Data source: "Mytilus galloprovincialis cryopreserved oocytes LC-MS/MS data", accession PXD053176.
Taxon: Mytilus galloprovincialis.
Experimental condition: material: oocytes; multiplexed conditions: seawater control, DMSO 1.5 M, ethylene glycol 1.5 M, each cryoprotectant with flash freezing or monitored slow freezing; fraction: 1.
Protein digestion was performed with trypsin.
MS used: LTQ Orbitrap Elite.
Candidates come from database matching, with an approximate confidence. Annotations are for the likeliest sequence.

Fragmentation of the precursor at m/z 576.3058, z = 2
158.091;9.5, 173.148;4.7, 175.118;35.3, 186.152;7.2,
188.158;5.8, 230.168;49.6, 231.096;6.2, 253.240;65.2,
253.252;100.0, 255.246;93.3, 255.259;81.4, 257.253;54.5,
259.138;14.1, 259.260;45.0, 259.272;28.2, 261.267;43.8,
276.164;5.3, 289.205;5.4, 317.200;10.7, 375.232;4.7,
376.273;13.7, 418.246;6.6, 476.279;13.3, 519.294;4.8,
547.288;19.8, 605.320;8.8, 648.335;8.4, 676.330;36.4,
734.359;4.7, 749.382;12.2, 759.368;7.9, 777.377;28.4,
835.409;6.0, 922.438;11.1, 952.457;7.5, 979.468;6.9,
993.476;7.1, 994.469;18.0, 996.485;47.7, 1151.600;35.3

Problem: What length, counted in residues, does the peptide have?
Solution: Its length is 8 residues.

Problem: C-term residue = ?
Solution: Arginine, i.e. R.

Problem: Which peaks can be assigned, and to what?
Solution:
- y1, 175.118
- y2, 276.164
- y3, 375.232
- y4, 476.279
- y5, 605.320
- y6, 734.359
- y7, 835.409
- b1, 317.200
- b2, 418.246
- b3, 547.288
- b4, 676.330
- b5, 777.377
- y1-NH3, 158.091
- y2-NH3, 259.138
- b5-H2O, 759.368
- a1, 289.205
- a3, 519.294
- a4, 648.335
- a5, 749.382
- parent, 1151.600
- whole tag, 230.168

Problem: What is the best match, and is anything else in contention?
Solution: [TMT6plex]-STEETVTR
Probability: 99%
Next best: -

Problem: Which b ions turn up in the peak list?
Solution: b1, b2, b3, b4 and b5.